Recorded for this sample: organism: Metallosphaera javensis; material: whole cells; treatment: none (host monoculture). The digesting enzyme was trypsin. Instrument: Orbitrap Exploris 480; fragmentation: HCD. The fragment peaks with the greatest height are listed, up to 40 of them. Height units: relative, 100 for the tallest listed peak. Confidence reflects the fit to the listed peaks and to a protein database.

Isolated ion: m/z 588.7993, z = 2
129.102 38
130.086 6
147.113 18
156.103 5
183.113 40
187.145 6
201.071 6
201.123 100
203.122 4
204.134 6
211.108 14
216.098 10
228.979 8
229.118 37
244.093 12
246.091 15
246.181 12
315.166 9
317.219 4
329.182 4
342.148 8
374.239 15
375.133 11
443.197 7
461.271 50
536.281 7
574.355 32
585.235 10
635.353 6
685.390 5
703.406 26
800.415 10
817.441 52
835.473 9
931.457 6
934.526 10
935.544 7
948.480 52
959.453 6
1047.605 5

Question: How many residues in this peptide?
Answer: Number of residues: 11.

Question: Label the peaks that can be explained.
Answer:
ion	m/z
a2	201.12
y9	948.48
y8	817.44
y5	461.27
y1-H2O	129.10
b2	229.12
y6	574.36
y1	147.11
int MN	246.09
y4	374.24
b2-H2O	211.11
int NE	244.09
y2	246.18
int MNE	375.13
b5-H2O	585.24
y8-NH3	800.42
int SGA	216.10
int SGAV	315.17
b3-H2O	342.15
y1-NH3	130.09
y9-NH3	931.46
y7-H2O	685.39
int ISGA	329.18
y3	317.22

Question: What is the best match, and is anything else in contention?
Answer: EVMNEISGAVK - firm